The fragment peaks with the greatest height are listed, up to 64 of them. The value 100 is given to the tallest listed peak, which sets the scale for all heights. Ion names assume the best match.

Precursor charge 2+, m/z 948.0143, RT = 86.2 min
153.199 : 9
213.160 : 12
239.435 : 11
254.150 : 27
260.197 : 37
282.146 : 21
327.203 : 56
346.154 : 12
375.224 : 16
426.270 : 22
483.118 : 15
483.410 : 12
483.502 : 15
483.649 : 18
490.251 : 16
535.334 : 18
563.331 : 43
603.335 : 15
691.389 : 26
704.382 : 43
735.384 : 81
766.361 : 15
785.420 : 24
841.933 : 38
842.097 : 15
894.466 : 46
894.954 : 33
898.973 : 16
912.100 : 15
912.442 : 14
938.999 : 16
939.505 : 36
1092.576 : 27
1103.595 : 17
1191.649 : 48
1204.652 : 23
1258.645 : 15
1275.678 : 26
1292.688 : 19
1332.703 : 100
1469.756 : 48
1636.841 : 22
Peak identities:
  260.197 y2 +IK
  375.224 y3 +D
  490.251 y4 +D
  603.335 y5 +L
  704.382 y6 +T
  1103.595 y10
  1204.652 y11 +T
  1275.678 y12 +A
  1332.703 y13 +G
  1469.756 y14 +H
  735.384 y14++
  841.933 y16++ +NV
  213.160 b2 +VI
  327.203 b3 +N
  426.270 b4 +V
  563.331 b5 +H
  691.389 b7 +GA
  1092.576 b11
  1191.649 b12 +V
  1292.688 b13 +T
  1258.645 y12-NH3
  535.334 a5
  939.505 parent-NH3++
Call: VINVHGATQTAVTLDDIK 0.99
Elemental formula: C82H139N23O28
Intensity explained: 69%
Observed mass: 1894.014 Da

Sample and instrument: Conditions of this sample: material: cell lysate; treatment: vehicle (DMSO); time: 4 h. Proteins were digested with trypsin. Source instrument: Orbitrap Fusion.